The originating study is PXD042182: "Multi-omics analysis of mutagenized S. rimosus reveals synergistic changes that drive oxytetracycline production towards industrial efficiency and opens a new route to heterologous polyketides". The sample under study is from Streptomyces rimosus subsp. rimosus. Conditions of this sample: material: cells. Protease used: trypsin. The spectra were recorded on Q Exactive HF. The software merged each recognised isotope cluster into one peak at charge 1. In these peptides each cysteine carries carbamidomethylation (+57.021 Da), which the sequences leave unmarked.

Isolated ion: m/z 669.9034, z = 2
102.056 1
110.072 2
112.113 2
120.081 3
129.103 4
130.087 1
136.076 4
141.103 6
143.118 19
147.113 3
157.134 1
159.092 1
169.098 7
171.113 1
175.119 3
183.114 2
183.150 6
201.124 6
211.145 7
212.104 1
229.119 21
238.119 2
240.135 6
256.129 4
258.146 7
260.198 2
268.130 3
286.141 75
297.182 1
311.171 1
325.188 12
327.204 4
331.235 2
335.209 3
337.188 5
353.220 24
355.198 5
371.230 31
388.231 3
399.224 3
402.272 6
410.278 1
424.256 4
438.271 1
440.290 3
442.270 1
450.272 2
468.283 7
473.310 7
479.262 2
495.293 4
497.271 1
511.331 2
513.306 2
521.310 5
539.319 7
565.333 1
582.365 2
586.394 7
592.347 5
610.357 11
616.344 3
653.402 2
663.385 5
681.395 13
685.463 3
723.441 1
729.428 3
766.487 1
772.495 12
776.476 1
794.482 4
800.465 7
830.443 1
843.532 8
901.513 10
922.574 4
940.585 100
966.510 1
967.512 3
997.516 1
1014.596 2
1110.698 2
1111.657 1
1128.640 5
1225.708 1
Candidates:
  LDGIPASVLAAALK | firm, 99%
Mods: none | Elemental formula: C61H107N15O18 | Intensity explained: 67% | Backbone bonds with an ion: 13 of 13 | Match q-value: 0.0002 | Protein match: Polyribonucleotide nucleotidyltransferase (pnp, A0ABY3YWZ8) | Species: Streptomyces rimosus
Peaks accounted for: 129.103 (y1-H2O) | 130.087 (y1-NH3) | 141.103 (internal PA-CO) | 143.118 (internal GI-CO) | 147.113 (y1) | 169.098 (internal PA) | 171.113 (internal GI) | 183.150 (internal IP-CO) | 201.124 (a2) | 211.145 (internal IP) | 229.119 (b2) | 238.119 (internal PAS-H2O) | 256.129 (internal PAS) | 258.146 (a3) | 260.198 (y2) | 268.130 (b3-H2O) | 286.141 (b3) | 327.204 (internal LAAA) | 331.235 (y3) | 355.198 (internal PASV) | 371.230 (a4) | 399.224 (b4) | 402.272 (y4) | 468.283 (internal PASVL) | 473.310 (y5) | 539.319 (internal PASVLA) | 586.394 (y6) | 685.463 (y7) | 772.495 (y8) | 843.532 (y9) | 922.574 (y10-H2O) | 940.585 (y10) | 1110.698 (y12) | 1225.708 (y13)